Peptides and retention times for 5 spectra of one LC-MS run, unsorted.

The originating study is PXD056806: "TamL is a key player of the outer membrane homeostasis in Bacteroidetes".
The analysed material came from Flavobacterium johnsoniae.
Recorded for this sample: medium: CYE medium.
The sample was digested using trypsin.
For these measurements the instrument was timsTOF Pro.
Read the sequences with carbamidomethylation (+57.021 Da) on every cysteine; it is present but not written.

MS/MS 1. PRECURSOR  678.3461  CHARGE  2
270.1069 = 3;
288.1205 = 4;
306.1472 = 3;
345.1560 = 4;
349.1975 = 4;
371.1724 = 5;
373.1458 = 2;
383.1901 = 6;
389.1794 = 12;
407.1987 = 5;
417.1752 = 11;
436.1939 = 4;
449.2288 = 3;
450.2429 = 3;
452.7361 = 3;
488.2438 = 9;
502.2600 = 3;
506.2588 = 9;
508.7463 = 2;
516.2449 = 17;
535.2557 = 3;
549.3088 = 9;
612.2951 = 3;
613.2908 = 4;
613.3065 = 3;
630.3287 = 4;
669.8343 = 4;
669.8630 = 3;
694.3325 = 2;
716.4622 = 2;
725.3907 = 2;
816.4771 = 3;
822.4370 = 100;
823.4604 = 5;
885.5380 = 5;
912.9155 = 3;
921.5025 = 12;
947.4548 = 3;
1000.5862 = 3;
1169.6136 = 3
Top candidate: EGTFVPLYGASSK (secure)
Assignments: 822.4370 y8+ | 516.2449 b5-H2O+ | 921.5025 y9+ | 417.1752 b4-H2O+ | 613.2908 b6-H2O+ | 669.8343 p-NH3++ | 288.1205 b3+ | 1169.6136 y11+ | 612.2951 y6+ | 452.7361 y9-NH3++ | 270.1069 b3-H2O+ | 449.2288 y5+ | 725.3907 y7+
Retention time: 56.5 min

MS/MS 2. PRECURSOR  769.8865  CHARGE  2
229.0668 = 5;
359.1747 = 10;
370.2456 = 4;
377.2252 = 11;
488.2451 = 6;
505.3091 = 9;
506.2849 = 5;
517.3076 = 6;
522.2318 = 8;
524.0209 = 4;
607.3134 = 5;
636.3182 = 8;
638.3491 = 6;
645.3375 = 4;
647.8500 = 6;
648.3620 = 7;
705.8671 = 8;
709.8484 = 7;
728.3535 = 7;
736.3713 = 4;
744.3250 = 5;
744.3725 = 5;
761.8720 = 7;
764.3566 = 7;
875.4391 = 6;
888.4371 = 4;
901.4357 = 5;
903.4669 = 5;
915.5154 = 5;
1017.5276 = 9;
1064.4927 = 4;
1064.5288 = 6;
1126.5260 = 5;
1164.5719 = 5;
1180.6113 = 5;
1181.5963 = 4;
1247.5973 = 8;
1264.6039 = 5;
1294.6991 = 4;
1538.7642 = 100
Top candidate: MNLYLEHYVTQK (secure)
Assignments: 1538.7642 p+ | 359.1747 b3+ | 1017.5276 y8+ | 522.2318 b4+ | 1247.5973 b10-NH3+ | 764.3566 b6+ | 638.3491 y5+ | 229.0668 b2-NH3+ | 1264.6039 b10+ | 1180.6113 y9+ | 901.4357 b7+ | 1064.4927 b8+ | 736.3713 a6+
Retention time: 56.4 min

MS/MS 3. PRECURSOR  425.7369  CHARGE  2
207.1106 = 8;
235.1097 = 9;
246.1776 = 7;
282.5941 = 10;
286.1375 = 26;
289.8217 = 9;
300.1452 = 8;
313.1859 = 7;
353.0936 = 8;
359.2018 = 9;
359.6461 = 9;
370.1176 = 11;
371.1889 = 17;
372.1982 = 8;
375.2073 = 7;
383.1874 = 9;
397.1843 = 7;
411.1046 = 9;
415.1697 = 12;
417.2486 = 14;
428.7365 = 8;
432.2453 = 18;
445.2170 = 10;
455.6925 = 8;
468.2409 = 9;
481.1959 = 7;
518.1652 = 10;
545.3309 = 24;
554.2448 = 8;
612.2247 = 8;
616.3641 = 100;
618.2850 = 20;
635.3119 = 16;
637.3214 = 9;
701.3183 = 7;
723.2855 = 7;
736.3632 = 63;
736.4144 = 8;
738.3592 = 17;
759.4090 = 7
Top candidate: SFALEGVK (probable)
Assignments: 616.3641 y6+ | 286.1375 int. EGV | 545.3309 y5+ | 432.2453 y4+ | 235.1097 b2+ | 207.1106 a2+ | 246.1776 y2+
Retention time: 41.2 min

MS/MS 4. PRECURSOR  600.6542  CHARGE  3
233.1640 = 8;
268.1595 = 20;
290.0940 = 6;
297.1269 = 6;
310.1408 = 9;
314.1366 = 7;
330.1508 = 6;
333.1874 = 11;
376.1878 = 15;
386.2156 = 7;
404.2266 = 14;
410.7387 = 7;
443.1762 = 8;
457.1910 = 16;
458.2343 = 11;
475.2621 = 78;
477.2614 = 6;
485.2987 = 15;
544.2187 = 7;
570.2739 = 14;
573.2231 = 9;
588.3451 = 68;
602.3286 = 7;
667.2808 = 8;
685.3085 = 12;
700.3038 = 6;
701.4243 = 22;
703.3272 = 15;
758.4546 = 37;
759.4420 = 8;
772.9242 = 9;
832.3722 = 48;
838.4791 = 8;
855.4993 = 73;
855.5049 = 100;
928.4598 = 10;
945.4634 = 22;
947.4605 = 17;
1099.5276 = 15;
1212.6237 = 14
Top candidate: FLDPTEEIPGLIAAGTR (secure)
Assignments: 855.5049 y9+ | 475.2621 y5+ | 588.3451 y6+ | 832.3722 b7+ | 758.4546 y8+ | 701.4243 y7+ | 945.4634 b8+ | 457.1910 int. PTEE | 703.3272 b6+ | 376.1878 b3+ | 1099.5276 b10+ | 404.2266 y4+ | 1212.6237 b11+ | 570.2739 int. PTEEI | 685.3085 b6-H2O+ | 458.2343 y5-NH3+ | 333.1874 y3+ | 233.1640 a2+ | 443.1762 int. DPTE | 838.4791 y9-NH3+ | 386.2156 y4-H2O+ | 314.1366 int. DPT
Retention time: 78.0 min

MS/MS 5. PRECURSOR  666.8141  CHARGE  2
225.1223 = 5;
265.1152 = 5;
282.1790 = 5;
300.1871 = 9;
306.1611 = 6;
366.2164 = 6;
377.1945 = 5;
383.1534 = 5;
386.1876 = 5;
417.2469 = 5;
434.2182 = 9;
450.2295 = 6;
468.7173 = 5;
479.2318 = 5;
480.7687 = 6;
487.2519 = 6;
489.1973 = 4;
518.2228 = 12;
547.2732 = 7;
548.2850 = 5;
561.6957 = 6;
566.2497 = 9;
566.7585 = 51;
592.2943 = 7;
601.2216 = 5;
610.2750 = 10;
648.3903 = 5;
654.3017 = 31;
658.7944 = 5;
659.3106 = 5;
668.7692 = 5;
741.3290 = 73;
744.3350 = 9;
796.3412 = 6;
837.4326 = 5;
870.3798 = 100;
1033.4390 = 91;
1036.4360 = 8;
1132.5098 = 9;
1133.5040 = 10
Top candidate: LSVYESGYQMR (secure)
Assignments: 870.3798 y7+ | 1033.4390 y8+ | 741.3290 y6+ | 566.7585 y9++ | 654.3017 y5+ | 1133.5040 y9+ isotope | 610.2750 y10++ | 434.2182 y3+ | 1132.5098 y9+ | 300.1871 b3+ | 592.2943 b5+ | 306.1611 y2+ | 282.1790 b3-H2O+
Retention time: 42.7 min